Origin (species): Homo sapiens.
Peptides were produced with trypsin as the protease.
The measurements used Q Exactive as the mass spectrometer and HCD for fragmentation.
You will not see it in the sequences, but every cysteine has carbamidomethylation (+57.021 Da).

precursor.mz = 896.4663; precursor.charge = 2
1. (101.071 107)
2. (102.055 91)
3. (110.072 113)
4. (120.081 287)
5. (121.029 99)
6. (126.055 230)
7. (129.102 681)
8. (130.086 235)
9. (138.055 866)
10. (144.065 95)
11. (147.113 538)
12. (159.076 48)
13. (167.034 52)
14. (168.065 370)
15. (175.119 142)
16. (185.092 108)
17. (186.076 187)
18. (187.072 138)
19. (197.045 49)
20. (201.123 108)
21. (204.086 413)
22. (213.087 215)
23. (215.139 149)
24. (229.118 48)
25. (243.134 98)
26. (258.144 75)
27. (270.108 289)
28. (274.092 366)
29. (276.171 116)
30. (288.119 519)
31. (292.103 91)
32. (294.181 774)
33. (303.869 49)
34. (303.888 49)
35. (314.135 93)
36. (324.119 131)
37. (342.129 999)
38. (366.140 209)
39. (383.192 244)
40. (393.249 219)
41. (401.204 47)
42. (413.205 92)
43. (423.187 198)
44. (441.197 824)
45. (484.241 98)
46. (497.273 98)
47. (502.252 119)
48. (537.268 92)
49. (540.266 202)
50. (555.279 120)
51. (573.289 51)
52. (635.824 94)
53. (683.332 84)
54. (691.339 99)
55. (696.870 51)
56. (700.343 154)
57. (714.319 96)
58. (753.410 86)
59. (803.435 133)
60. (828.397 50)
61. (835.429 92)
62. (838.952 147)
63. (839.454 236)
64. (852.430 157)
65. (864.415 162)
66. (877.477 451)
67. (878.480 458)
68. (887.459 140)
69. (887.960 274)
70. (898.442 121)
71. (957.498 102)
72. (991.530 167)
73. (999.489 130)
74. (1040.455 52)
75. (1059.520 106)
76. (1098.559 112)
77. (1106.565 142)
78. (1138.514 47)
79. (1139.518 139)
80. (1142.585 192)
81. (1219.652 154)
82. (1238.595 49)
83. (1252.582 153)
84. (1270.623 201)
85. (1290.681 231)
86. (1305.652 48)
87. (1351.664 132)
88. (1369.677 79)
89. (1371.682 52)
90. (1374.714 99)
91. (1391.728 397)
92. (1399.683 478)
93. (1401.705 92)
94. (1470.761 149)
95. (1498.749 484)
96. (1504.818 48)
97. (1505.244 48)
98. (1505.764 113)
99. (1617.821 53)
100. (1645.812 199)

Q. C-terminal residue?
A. That is lysine (K).

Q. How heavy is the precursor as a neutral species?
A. Result 1790.918 Da; calc: (m/z − 1.00728) × 2.

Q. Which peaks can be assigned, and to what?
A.
m/z 147.113: y1
m/z 294.181: y2
m/z 393.249: y3
m/z 835.429: y7
m/z 991.530: y8
m/z 1106.565: y9
m/z 1219.652: y10
m/z 1290.681: y11
m/z 1391.728: y12
m/z 1504.818: y13
m/z 803.435: y14^2
m/z 838.952: y15^2
m/z 187.072: b2
m/z 288.119: b3
m/z 401.204: b4
m/z 502.252: b5
m/z 573.289: b6
m/z 957.498: b9
m/z 1142.585: b11
m/z 635.824: b12^2
m/z 1399.683: b13
m/z 700.343: b13^2
m/z 1498.749: b14
m/z 1645.812: b15
m/z 129.102: y1-18
m/z 130.086: y1-17
m/z 276.171: y2-18
m/z 1374.714: y12-17
m/z 270.108: b3-18
m/z 383.192: b4-18
m/z 484.241: b5-18
m/z 555.279: b6-18
m/z 691.339: b13-18^2
m/z 159.076: a2
m/z 1371.682: a13
m/z 1470.761: a14
m/z 1617.821: a15
m/z 887.459: prec-18^2
m/z 887.960: prec-17^2
m/z 201.123: LD-28 internal
m/z 215.139: TL internal
m/z 229.118: LD internal
m/z 101.071: Imm-Q
m/z 120.081: Imm-F
m/z 839.454: y15^2+i

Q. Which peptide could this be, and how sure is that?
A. DATLTALDRGQQQ[Deamidated]VFK
Confidence: 98%